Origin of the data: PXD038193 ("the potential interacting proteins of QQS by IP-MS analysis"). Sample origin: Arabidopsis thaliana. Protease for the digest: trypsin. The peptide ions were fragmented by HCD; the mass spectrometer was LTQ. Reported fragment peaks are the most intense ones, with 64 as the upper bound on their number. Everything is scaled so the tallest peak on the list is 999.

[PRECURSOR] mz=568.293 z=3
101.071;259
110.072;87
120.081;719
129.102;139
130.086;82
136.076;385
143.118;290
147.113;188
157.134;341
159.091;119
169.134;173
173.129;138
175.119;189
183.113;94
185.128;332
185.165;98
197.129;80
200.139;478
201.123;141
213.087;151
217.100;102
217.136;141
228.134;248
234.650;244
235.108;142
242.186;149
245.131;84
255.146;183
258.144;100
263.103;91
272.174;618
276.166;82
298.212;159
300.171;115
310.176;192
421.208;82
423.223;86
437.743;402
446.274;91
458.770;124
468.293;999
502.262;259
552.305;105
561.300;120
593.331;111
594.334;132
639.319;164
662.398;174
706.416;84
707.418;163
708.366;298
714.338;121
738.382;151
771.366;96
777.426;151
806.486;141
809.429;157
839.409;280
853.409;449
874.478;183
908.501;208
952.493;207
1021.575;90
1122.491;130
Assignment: VYEHLEMYGIPVPR
Estimated confidence: 0.90
Share of listed intensity explained: 23%
Bonds covered: 5 of 13
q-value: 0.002
Observed mass: 1701.857 Da
Fragment ions: y4 468.29; y2 272.17; imm Y 136.08; y4²⁺ 234.65; y1 175.12; y2-NH3 255.15; b9 1122.49; b6 771.37; imm H 110.07; b2-H2O 245.13